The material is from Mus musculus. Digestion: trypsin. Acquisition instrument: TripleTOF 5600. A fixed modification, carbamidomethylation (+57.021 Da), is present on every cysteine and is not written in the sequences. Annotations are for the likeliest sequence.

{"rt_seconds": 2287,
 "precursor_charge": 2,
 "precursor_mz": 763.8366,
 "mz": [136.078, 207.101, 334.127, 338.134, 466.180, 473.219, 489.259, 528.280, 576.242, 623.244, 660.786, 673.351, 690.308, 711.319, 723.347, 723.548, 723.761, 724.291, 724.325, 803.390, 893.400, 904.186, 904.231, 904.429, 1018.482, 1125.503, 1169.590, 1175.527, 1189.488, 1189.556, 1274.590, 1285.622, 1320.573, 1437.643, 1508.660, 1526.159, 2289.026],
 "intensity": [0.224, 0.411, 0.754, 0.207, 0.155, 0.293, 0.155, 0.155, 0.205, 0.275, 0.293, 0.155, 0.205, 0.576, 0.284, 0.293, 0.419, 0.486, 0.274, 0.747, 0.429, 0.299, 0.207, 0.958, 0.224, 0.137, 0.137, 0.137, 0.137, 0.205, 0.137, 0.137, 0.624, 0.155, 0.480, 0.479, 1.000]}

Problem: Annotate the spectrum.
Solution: 207.101 -> y2+, 334.127 -> b2+, 338.134 -> y3+, 576.242 -> b4+, 623.244 -> y6+, 724.291 -> y7+, 803.390 -> b6+, 904.429 -> b7+, 1018.482 -> b8+, 1175.527 -> y11-H2O+, 1320.573 -> b11+

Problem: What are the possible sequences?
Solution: M(+15.99)WIENITNGNMTS
How sure: very high